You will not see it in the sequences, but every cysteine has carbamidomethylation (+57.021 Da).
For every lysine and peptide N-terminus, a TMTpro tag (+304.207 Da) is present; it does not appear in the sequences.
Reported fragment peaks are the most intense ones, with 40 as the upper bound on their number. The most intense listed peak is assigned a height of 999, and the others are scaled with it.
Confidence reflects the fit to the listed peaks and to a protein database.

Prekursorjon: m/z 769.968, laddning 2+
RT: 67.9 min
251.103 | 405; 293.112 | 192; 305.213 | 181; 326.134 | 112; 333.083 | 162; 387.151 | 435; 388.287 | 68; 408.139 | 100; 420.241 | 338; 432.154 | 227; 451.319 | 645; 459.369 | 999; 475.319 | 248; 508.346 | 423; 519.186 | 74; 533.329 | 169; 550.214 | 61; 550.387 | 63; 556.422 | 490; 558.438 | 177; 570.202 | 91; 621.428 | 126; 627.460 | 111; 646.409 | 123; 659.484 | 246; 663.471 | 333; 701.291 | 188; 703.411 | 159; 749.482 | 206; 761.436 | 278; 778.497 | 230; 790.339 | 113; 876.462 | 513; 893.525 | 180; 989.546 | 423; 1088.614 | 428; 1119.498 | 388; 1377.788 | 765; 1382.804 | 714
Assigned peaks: y1 +K 451.319; y2 +V 550.387; y3 +L 663.471; y4 +D 778.497; y5 +D 893.525; b1 +D 420.241; b2 +I 533.329; b3 +I 646.409; b4 +D 761.436; b5 +D 876.462; b6 +L 989.546; b7 +V 1088.614; tag ion 305.213
Rank 1: DIIDDLVK - 0.99
PTMs: only the fixed ones | Monoisotopic mass: 1537.9213 Da | Intensity explained: 35% | Bond coverage: 7 of 7 | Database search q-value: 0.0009 | Residues the ladder does not order: none

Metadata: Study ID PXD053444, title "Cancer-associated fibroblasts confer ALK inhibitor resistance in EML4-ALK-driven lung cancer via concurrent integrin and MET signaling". Source organism: Homo sapiens. The peptides come from proteins digested with trypsin. For these measurements the instrument was Q Exactive.